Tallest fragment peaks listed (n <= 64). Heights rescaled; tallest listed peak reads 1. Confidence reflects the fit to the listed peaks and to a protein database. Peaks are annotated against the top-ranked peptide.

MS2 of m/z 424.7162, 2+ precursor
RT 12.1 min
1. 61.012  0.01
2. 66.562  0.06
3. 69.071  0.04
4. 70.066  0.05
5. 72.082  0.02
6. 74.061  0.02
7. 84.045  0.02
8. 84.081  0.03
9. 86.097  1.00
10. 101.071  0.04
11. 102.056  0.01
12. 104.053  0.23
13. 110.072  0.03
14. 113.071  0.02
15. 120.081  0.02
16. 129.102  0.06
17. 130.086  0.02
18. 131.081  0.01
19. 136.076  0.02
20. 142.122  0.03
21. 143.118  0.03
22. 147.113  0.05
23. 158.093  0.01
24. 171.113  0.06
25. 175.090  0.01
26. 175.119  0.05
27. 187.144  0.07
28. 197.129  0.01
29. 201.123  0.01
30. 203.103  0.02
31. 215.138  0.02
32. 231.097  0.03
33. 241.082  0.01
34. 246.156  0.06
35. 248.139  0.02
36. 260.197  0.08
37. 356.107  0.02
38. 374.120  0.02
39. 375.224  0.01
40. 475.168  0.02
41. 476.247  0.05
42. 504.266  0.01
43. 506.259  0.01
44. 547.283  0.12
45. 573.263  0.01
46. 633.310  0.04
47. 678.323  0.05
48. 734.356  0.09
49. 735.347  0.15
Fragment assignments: y1 +R (175.119); y2 +A (246.156); y4 +TE (476.247); y5 +A (547.283); y6 +M (678.323); y7 +G (735.347); b2 +LG (171.113); y1-NH3 (158.093); a2 (143.118); internal TE-CO (203.103); internal TE (231.097); immonium T (74.061); immonium E-H2O (84.045); immonium L/I (86.097); immonium E (102.056); immonium M (104.053)
Peptide call: LGMATEAR
Match confidence: firm, 99%
Next best: none close
PTMs: none; Formula: C34H61N11O12S; Theoretical neutral mass: 847.4222 Da; Precursor error: -5.1 ppm; Explained intensity: 66%; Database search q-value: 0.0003; Protein match: Peptidase, M3 (Thimet oligopeptidase) family (MXAN_7104, Q1CWK6); Species: Myxococcus xanthus; Measured neutral mass: 847.418 Da; Stretches of unproven order: T5-E6

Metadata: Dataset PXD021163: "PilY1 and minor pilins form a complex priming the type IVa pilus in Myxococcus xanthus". Sampled organism(s): Myxococcus xanthus DK 1622. Proteins were subjected to digestion with trypsin. Analysis was carried out on Q Exactive.